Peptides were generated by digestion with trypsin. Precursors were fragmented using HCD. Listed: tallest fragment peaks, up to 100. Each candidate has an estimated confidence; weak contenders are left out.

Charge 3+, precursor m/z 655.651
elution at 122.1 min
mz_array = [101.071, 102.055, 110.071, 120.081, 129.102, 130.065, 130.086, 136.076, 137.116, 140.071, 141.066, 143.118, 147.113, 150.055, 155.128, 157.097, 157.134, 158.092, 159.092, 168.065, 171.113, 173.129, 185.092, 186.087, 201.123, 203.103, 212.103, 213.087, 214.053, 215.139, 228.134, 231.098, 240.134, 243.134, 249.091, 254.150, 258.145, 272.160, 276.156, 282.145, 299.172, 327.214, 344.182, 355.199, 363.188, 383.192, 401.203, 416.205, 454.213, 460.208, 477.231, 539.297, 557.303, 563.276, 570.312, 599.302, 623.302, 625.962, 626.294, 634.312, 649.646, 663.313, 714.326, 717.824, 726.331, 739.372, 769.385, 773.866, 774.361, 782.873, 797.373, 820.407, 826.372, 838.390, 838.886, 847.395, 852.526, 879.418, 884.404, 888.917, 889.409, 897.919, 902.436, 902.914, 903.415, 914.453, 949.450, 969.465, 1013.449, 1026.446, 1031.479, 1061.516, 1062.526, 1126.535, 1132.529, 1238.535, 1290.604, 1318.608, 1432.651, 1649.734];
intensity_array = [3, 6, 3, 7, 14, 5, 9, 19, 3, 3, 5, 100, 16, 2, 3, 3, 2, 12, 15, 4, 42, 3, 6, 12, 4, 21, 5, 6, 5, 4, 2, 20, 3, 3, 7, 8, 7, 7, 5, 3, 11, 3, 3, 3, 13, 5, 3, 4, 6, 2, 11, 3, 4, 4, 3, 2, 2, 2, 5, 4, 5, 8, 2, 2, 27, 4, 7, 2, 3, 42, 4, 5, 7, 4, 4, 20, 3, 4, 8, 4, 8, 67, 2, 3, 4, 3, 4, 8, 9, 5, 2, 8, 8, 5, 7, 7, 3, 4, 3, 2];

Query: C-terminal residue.
K, that is, lysine.

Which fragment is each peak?
102.06 → imm. E
129.10 → y1-H2O
130.09 → y1-NH3
136.08 → imm. Y
143.12 → a2
147.11 → y1
159.09 → imm. W
171.11 → b2
173.13 → internal VT-CO
185.09 → internal PD-CO
201.12 → internal VT
203.10 → internal TE-CO
213.09 → internal PD
215.14 → internal EL-CO
231.10 → internal TE
243.13 → internal EL
254.15 → b3-H2O
258.15 → y2-H2O
272.16 → b3
276.16 → y2
327.21 → internal LGR
344.18 → internal TEL
355.20 → b7-H2O++
363.19 → y3
383.19 → b4-H2O
401.20 → b4
460.21 → y4-NH3
477.23 → y4
649.65 → precursor-H2O+++
663.31 → y5
717.82 → y12-NH3++
726.33 → y12++
773.87 → y13-H2O++
774.36 → y13-NH3++
782.87 → y13++
826.37 → y6
838.39 → y14-H2O++
838.89 → y14-NH3++
847.40 → y14++
888.92 → y15-H2O++
889.41 → y15-NH3++
897.92 → y15++
1026.45 → y8
1238.54 → y10

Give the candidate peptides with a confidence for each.
AVTELGRPDAEYWNSQ[+0.9840]K [confident, 99%]

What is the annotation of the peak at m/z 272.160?
That's b3 at m/z 272.160, in other words the first 3 residues (AVT), charge 1+.

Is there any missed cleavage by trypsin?
Zero.

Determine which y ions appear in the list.
y1, y2, y3, y4, y5, y6, y8, y10, y12, y13, y14 and y15.